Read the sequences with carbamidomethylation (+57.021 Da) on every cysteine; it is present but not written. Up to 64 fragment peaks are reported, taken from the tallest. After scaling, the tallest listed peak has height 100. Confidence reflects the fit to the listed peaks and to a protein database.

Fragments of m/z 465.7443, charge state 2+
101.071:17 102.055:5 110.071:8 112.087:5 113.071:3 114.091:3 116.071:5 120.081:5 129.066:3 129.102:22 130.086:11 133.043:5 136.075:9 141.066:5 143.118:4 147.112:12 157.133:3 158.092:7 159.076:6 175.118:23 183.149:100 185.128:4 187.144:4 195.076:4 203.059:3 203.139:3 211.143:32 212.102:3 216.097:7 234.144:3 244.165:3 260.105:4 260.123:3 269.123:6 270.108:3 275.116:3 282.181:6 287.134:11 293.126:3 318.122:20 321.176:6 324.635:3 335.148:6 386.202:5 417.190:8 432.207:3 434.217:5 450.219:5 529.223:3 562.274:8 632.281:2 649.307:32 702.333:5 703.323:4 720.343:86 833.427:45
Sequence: PLASQVCR
P(correct): 99%
Mods: only the fixed ones | Calculated mass: 929.4753 Da | Error: -1.3 ppm | Explained intensity: 76% | Cleavages seen: 7 of 7 | Protein match: Coagulation factor XII (F12, F7DGR1) | Residues: 172-179 | Protein's organism: Equus caballus
Interpreted peaks: 175.118 (y1); 335.148 (y2); 434.217 (y3); 562.274 (y4); 649.307 (y5); 720.343 (y6); 833.427 (y7); 211.143 (b2); 282.181 (b3); 158.092 (y1-NH3); 318.122 (y2-NH3); 417.190 (y3-NH3); 632.281 (y5-NH3); 702.333 (y6-H2O); 703.323 (y6-NH3); 183.149 (a2); 141.066 (int. AS-H2O); 157.133 (int. LA-CO); 159.076 (int. AS); 185.128 (int. LA); 216.097 (int. SQ); 260.105 (int. VC); 269.123 (int. ASQ-H2O); 287.134 (int. ASQ); 386.202 (int. ASQV); 101.071 (imm(Q)); 112.087 (imm(R-NH3)); 133.043 (imm(C(cam)))

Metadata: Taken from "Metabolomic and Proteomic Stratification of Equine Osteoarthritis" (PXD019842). The sample under study is from Equus caballus. Sample details: material: synovial fluid; extract: ProteoMiner depleted. The enzyme used for digestion was trypsin. Instrument: Q Exactive.